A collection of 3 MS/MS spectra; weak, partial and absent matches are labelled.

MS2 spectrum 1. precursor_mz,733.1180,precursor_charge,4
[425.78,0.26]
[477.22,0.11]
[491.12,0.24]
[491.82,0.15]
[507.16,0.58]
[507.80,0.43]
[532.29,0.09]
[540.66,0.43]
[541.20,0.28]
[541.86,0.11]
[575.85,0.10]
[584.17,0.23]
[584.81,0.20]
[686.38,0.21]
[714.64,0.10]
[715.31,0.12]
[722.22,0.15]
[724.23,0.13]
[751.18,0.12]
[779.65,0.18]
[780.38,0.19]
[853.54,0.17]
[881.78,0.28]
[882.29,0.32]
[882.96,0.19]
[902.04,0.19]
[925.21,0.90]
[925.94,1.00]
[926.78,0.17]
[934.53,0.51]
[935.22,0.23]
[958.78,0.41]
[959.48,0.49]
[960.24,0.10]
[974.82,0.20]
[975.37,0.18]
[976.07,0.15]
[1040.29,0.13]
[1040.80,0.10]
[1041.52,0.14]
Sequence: KPDVSHGEMVSGFGPIYN(deam)YKDTIVFK - medium
Ions assigned:
[425.78,0.26] (b8^2 or y7^2)
[477.22,0.11] (b14^3)
[491.12,0.24] (?)
[491.82,0.15] (?)
[507.16,0.58] (?)
[507.80,0.43] (?)
[532.29,0.09] (?)
[540.66,0.43] (b10^2)
[541.20,0.28] (?)
[541.86,0.11] (?)
[575.85,0.10] (?)
[584.17,0.23] (?)
[584.81,0.20] (?)
[686.38,0.21] (b13^2)
[714.64,0.10] (?)
[715.31,0.12] (b14^2)
[722.22,0.15] (y6)
[724.23,0.13] (?)
[751.18,0.12] (?)
[779.65,0.18] (?)
[780.38,0.19] (y13^2)
[853.54,0.17] (y14^2)
[881.78,0.28] (?)
[882.29,0.32] (y15^2)
[882.96,0.19] (?)
[902.04,0.19] (?)
[925.21,0.90] (?)
[925.94,1.00] (y16^2)
[926.78,0.17] (?)
[934.53,0.51] (y25^3)
[935.22,0.23] (?)
[958.78,0.41] (b18^2)
[959.48,0.49] (?)
[960.24,0.10] (?)
[974.82,0.20] (?)
[975.37,0.18] (y17^2)
[976.07,0.15] (?)
[1040.29,0.13] (?)
[1040.80,0.10] (y18^2 or b19^2)
[1041.52,0.14] (?)

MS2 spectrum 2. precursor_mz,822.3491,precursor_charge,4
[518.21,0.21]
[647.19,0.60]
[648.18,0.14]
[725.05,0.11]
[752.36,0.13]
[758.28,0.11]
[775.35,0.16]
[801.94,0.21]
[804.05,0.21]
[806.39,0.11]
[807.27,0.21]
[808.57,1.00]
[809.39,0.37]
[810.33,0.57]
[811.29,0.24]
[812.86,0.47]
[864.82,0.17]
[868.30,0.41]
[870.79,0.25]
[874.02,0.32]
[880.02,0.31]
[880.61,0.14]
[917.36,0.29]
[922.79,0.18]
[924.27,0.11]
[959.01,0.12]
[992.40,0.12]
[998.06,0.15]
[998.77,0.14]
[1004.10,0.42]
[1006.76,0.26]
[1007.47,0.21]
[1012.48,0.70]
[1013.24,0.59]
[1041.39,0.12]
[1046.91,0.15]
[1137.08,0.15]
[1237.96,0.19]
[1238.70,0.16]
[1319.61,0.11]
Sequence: TFYSCTTEGRQDGHLWCSTTSN(deam)YEQDQK - very low; else TFYSCTTEGRQDGHLWCSTTSNYEQ(deam)DQK - very low; else TFYSCTTEGRQDGHLWCSTTSNYEQDQ(deam)K - very low; else TFYSCTTEGRQ(deam)DGHLWCSTTSNYEQDQK - very low
The site of the modification is ambiguous.
Ions assigned under the best match:
[518.21,0.21] (y4)
[647.19,0.60] (y5)
[648.18,0.14] (y5 M+1)
[725.05,0.11] (?)
[752.36,0.13] (?)
[758.28,0.11] (?)
[775.35,0.16] (?)
[801.94,0.21] (?)
[804.05,0.21] (?)
[806.39,0.11] (?)
[807.27,0.21] (?)
[808.57,1.00] (?)
[809.39,0.37] (?)
[810.33,0.57] (y6)
[811.29,0.24] (y6 M+1)
[812.86,0.47] (?)
[864.82,0.17] (?)
[868.30,0.41] (?)
[870.79,0.25] (?)
[874.02,0.32] (?)
[880.02,0.31] (?)
[880.61,0.14] (?)
[917.36,0.29] (?)
[922.79,0.18] (?)
[924.27,0.11] (?)
[959.01,0.12] (?)
[992.40,0.12] (?)
[998.06,0.15] (y17-H2O^2)
[998.77,0.14] (?)
[1004.10,0.42] (?)
[1006.76,0.26] (y17^2)
[1007.47,0.21] (?)
[1012.48,0.70] (y8)
[1013.24,0.59] (?)
[1041.39,0.12] (?)
[1046.91,0.15] (?)
[1137.08,0.15] (?)
[1237.96,0.19] (?)
[1238.70,0.16] (?)
[1319.61,0.11] (?)

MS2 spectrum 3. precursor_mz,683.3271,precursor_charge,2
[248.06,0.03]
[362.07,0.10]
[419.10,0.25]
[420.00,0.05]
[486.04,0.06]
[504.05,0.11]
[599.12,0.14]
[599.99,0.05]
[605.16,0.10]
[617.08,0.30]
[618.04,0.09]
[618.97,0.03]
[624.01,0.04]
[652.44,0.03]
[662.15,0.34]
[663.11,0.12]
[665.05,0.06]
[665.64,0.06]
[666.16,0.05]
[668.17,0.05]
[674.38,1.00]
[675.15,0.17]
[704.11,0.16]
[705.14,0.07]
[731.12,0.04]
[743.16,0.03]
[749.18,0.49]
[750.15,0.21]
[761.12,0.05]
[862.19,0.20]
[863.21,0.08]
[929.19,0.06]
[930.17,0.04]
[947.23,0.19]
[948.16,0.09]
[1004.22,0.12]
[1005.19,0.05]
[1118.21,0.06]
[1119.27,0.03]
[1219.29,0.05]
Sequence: GTECLISGWGNTK - high
Ions assigned:
[248.06,0.03] (y2)
[362.07,0.10] (y3)
[419.10,0.25] (y4)
[420.00,0.05] (y4 M+1)
[486.04,0.06] (b5-H2O)
[504.05,0.11] (b5)
[599.12,0.14] (b6-H2O)
[599.99,0.05] (b6-H2O M+1)
[605.16,0.10] (y5)
[617.08,0.30] (b6)
[618.04,0.09] (b6 M+1)
[618.97,0.03] (?)
[624.01,0.04] (?)
[652.44,0.03] (?)
[662.15,0.34] (y6)
[663.11,0.12] (y6 M+1)
[665.05,0.06] (?)
[665.64,0.06] (?)
[666.16,0.05] (?)
[668.17,0.05] (?)
[674.38,1.00] (precursor-H2O^2)
[675.15,0.17] (?)
[704.11,0.16] (b7)
[705.14,0.07] (b7 M+1)
[731.12,0.04] (y7-H2O)
[743.16,0.03] (b8-H2O)
[749.18,0.49] (y7)
[750.15,0.21] (y7 M+1)
[761.12,0.05] (b8)
[862.19,0.20] (y8)
[863.21,0.08] (y8 M+1)
[929.19,0.06] (b9-H2O)
[930.17,0.04] (b9-H2O M+1)
[947.23,0.19] (b9)
[948.16,0.09] (b9 M+1)
[1004.22,0.12] (b10)
[1005.19,0.05] (b10 M+1)
[1118.21,0.06] (b11)
[1119.27,0.03] (b11 M+1)
[1219.29,0.05] (b12)

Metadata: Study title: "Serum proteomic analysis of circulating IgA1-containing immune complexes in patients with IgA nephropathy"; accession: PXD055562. Species sampled: Homo sapiens. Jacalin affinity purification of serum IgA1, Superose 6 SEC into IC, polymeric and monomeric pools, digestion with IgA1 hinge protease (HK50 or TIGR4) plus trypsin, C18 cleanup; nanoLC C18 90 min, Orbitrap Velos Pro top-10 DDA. The digestion used trypsin. The experiment used LTQ Orbitrap Velos as its mass spectrometer. Fragment m/z values are accurate only to about 0.5.